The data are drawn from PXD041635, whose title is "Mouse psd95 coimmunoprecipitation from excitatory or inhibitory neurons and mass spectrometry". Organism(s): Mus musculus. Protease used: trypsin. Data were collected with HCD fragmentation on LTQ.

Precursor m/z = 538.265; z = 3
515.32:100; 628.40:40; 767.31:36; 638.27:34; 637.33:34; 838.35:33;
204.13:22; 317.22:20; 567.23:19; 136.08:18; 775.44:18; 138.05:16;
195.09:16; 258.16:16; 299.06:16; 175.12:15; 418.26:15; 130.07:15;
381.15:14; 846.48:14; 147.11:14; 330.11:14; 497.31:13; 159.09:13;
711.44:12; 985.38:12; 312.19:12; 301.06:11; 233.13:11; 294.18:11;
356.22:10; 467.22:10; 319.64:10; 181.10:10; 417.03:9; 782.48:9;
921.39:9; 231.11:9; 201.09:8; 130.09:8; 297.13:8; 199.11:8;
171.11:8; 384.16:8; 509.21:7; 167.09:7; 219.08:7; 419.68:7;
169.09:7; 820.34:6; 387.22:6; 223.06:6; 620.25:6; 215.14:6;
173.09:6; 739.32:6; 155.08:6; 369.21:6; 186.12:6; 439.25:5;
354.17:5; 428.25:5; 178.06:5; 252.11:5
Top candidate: GHGEWAEAM[Oxidation]LPTLGK
Assignment confidence: 0.99
Elemental formula: C71H109N19O22S
Calculated monoisotopic mass: 1611.7715 Da
Bond coverage: 13 of 14
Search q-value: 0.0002
From protein: E3 ubiquitin-protein ligase MIB1 (Mib1, Q80SY4)
Protein's organism: Mus musculus
Precursor neutral mass: 1611.773 Da
Fragment annotation: y1-NH3 = 130.09 | y1 = 147.11 | imm W = 159.09 | a2 = 167.09 | internal-LG = 171.11 | internal-AE-CO = 173.09 | internal-PT-H2O = 181.10 | y2-H2O = 186.12 | b2 = 195.09 | internal-PT = 199.11 | internal-AE = 201.09 | y2 = 204.13 | internal-TL = 215.14 | internal-AM[Oxidation] = 219.08 | b3 = 252.11 | y5++ = 258.16 | internal-LPT-H2O = 294.18 | internal-LPT = 312.19 | y3 = 317.22 | b6++ = 319.64 | internal-PTLG = 369.21 | b4 = 381.15 | b7++ = 384.16 | y4 = 418.26 | b8++ = 419.68 | y5-H2O = 497.31 | y5 = 515.32 | b5 = 567.23 | b6-H2O = 620.25 | y6 = 628.40 | b6 = 638.27 | y7-CH4SO = 711.44 | a7 = 739.32 | b7 = 767.31 | y7 = 775.44 | y8-CH4SO = 782.48 | b8-H2O = 820.34 | b8 = 838.35 | y8 = 846.48 | b9-CH4SO = 921.39 | b9 = 985.38